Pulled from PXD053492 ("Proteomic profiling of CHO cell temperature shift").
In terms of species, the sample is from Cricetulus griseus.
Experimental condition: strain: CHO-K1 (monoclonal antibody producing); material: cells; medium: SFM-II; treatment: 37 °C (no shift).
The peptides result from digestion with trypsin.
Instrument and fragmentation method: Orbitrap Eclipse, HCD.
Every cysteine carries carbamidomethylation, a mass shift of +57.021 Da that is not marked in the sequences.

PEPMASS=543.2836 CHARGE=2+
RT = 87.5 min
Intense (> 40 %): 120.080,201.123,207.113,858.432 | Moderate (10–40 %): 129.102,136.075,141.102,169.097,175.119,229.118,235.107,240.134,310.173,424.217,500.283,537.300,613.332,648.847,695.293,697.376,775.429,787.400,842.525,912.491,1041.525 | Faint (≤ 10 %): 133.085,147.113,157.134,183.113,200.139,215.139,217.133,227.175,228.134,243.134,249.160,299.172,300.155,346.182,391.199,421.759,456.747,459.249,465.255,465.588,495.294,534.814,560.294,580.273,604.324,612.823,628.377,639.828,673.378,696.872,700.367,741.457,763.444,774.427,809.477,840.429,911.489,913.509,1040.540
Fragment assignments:
y1 +K 147.113
y2 +Y 310.173
y5 +DFK 700.367
y6 +S 787.400
y7 +A 858.432
b2 +NI 228.134
b3 +A 299.172
y1-H2O 129.102
y7-H2O 840.429
a2 200.139
int. DFK 391.199
Imm-F 120.080
Imm-Y 136.075
Match: NIASDFKYK
P(correct): 0.99
Mods: none; Matched intensity: 24%; Bond coverage: 5 of 8; Measured neutral mass: 1084.553 Da
Likely also present: SFPAAIEHTIQWAR/3 at m/z 542.95, with y1 175.119, b2 235.107, y4 560.294, y5 673.378, y6 774.427, y7 911.489